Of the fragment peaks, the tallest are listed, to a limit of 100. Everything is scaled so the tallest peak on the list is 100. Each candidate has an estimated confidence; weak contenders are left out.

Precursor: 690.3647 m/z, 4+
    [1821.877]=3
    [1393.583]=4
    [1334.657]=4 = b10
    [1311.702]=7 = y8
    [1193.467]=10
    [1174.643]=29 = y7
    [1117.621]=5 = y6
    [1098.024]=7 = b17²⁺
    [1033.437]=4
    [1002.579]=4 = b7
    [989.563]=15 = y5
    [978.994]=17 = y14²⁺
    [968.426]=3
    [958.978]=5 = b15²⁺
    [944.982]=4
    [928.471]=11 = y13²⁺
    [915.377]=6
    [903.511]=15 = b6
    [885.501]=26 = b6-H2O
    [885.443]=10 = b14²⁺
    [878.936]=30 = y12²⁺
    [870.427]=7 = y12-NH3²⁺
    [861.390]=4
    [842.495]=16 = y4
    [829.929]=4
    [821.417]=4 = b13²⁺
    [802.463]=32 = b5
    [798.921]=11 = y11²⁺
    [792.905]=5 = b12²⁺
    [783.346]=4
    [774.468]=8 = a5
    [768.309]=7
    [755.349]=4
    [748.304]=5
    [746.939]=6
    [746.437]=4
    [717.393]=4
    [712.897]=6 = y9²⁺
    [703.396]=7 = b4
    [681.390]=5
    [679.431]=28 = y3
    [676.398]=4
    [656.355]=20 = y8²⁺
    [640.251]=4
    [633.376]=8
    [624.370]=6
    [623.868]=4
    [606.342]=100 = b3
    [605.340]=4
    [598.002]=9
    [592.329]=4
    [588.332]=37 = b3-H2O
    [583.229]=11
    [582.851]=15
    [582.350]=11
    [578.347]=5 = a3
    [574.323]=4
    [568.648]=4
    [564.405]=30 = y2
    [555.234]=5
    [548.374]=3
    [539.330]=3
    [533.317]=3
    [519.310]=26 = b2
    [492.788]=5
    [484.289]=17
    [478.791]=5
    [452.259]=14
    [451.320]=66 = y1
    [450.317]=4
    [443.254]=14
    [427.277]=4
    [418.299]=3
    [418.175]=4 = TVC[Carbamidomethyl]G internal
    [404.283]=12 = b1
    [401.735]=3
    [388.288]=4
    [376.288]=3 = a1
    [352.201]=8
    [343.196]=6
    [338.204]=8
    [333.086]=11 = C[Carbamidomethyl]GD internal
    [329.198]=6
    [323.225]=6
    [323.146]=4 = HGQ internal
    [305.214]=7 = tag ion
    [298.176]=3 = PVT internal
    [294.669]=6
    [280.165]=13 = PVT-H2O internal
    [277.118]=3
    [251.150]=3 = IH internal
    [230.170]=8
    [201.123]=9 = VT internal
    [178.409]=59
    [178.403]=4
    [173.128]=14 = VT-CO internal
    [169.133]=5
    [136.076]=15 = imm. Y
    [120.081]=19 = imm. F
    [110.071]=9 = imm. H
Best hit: [TMTpro]-VDSPVTVC[Carbamidomethyl]GDIHGQFYDLK[TMTpro], 99%
Chemical formula: C111[13C]14H194N26[15N]4O37S | Monoisotopic mass: 2757.4293 Da | Protein match: Serine/threonine-protein phosphatase 4 catalytic subunit (PPP4C, P60510) | Measured neutral mass: 2757.430 Da | Stretches of unproven order: G9-D10

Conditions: Biological source: Homo sapiens. Sample conditions: strain: HCT116; material: cell lysate; extract: soluble fraction after 48-58 °C heat gradient; multiplexed treatments: water control, O-acetyl-ADP-ribose, ADP-ribose, nicotinamide, NAD, AMP (1 mM each). The proteins underwent trypsin digestion. The mass spectrometer used was Orbitrap Fusion Lumos, with HCD as the fragmentation method.